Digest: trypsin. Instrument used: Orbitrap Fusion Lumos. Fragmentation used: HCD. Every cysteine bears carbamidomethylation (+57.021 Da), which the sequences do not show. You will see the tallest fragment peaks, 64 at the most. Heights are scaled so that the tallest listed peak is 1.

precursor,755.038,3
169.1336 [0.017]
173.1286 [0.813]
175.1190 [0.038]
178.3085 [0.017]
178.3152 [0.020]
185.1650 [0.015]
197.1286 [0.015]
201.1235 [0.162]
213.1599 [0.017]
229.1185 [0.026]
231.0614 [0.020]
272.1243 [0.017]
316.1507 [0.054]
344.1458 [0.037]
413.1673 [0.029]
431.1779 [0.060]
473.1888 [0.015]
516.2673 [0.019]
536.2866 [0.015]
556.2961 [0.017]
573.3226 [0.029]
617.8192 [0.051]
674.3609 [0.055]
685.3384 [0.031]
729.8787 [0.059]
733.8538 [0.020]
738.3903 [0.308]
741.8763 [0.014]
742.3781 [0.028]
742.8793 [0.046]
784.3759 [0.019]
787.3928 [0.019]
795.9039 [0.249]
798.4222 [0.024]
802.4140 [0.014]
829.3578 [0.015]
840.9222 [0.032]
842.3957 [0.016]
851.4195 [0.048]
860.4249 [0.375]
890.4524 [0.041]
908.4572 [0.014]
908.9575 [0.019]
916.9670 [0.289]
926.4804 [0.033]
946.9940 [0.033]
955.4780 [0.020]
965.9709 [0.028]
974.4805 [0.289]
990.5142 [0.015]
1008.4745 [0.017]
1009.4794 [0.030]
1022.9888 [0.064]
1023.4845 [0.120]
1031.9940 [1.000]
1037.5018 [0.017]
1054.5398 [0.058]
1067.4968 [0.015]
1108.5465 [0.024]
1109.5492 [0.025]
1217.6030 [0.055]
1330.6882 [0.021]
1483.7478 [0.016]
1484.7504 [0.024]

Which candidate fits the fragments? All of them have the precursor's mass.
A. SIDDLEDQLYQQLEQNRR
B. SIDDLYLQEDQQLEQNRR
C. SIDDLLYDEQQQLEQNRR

Result: A, SIDDLEDQLYQQLEQNRR. Matched b and y ions: 14 for A, 10 for B and 10 for C.

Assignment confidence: 0.99
Annotated peaks: 173.1286 a2, 175.1190 y1, 201.1235 b2, 229.1185 int ID, 231.0614 int DD, 316.1507 b3, 344.1458 int IDD, 413.1673 b4-H2O, 431.1779 b4, 473.1888 int DDLE, 536.2866 y8 2+, 556.2961 y4-NH3, 573.3226 y4, 617.8192 y9 2+, 674.3609 y10 2+, 685.3384 y5-NH3, 729.8787 y11-NH3 2+, 738.3903 y11 2+, 787.3928 y12-NH3 2+, 795.9039 y12 2+, 798.4222 y6-NH3, 851.4195 y13-H2O 2+, 860.4249 y13 2+, 908.4572 y14-NH3 2+, 908.9575 y14-NH3 2+ isotope, 916.9670 y14 2+, 926.4804 y7-NH3, 965.9709 y15-NH3 2+, 974.4805 y15 2+, 1022.9888 y16-H2O 2+, 1023.4845 y16-NH3 2+, 1031.9940 y16 2+, 1054.5398 y8-NH3, 1217.6030 y9-NH3, 1330.6882 y10-NH3